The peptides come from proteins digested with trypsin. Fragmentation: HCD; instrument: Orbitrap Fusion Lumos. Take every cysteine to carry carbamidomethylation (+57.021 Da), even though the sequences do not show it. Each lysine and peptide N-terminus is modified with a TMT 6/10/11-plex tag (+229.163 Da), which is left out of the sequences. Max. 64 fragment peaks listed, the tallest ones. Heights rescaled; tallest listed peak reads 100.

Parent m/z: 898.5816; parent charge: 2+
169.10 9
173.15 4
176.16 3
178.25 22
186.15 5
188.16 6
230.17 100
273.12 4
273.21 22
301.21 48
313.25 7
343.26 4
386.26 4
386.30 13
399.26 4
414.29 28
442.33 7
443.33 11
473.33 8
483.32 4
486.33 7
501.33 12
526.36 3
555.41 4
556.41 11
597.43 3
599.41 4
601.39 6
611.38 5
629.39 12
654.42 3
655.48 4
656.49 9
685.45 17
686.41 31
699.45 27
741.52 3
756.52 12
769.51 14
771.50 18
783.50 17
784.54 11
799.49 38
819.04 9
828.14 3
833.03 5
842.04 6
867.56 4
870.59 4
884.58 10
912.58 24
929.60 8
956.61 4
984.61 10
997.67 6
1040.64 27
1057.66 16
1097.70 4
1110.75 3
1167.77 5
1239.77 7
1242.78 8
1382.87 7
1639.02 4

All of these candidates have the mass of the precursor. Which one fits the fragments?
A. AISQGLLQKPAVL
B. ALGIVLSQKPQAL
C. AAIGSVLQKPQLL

Answer: A
Ion types: b and y; matched: 18 for A, 4 for B and 4 for C.

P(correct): 0.99
Labelled peaks: [(399.26, "y4"), (756.52, "y5"), (884.58, "y6"), (997.67, "y7"), (1110.75, "y8"), (1167.77, "y9"), (1382.87, "y11"), (301.21, "b1"), (414.29, "b2"), (501.33, "b3"), (629.39, "b4"), (686.41, "b5"), (799.49, "b6"), (912.58, "b7"), (1040.64, "b8"), (699.45, "b9++"), (783.50, "b11++"), (833.03, "b12++"), (867.56, "y6-NH3"), (483.32, "b3-H2O"), (611.38, "b4-H2O"), (273.21, "a1"), (386.30, "a2"), (473.33, "a3"), (601.39, "a4"), (771.50, "a6"), (169.10, "PA internal"), (273.12, "SQG internal"), (486.33, "QK internal"), (526.36, "KPA internal"), (599.41, "LQK internal"), (654.42, "QKPA internal"), (230.17, "tag ion")]